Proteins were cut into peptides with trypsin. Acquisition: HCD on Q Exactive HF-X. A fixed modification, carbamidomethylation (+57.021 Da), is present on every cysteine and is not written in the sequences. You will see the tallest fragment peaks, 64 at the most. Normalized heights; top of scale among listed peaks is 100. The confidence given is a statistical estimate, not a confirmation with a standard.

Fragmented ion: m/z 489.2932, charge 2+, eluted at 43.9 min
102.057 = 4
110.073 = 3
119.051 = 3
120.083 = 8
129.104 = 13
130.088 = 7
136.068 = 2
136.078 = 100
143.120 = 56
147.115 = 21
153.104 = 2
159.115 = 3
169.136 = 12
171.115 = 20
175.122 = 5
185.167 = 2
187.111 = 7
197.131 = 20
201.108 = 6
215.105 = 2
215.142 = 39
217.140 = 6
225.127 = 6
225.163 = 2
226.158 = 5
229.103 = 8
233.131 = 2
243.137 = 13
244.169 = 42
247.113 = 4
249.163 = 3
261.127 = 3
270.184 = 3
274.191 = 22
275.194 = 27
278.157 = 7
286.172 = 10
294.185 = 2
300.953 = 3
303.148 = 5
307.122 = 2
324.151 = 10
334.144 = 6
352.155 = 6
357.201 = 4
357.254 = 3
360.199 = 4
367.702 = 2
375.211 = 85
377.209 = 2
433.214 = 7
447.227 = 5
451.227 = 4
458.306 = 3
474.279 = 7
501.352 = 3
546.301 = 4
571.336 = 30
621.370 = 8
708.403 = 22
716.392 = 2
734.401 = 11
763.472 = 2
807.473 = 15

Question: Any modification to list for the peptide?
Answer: The answer is no.

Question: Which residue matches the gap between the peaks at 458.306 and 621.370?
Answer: The residue matching the gap of 163.064 is tyrosine (Y), residue mass 163.063.

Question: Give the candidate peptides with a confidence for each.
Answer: GIVSYTIPK (99%)

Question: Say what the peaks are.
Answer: 129.104 = y1-H2O, 130.088 = y1-NH3, 136.078 = immonium Y, 143.120 = a2, 147.115 = y1, 153.104 = b2-H2O, 159.115 = int VS-CO, 171.115 = b2, 187.111 = int VS, 197.131 = int TI-H2O, 215.142 = int TI, 226.158 = y2-H2O, 244.169 = y2, 270.184 = b3, 334.144 = int SYT-H2O, 352.155 = int SYT, 357.254 = y3, 451.227 = int VSYT, 458.306 = y4, 621.370 = y5, 708.403 = y6, 807.473 = y7

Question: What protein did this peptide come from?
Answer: DUF2479 domain-containing protein (CNY62_01450, A0A1D2KT36, Brochothrix thermosphacta), residues 81 to 89.

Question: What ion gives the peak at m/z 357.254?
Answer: The ion y3 accounts for m/z 357.254: the last 3 residues (IPK), charge 1+.

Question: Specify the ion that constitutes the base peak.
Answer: The m/z 136.078 peak is immonium Y, meaning the immonium ion of tyrosine.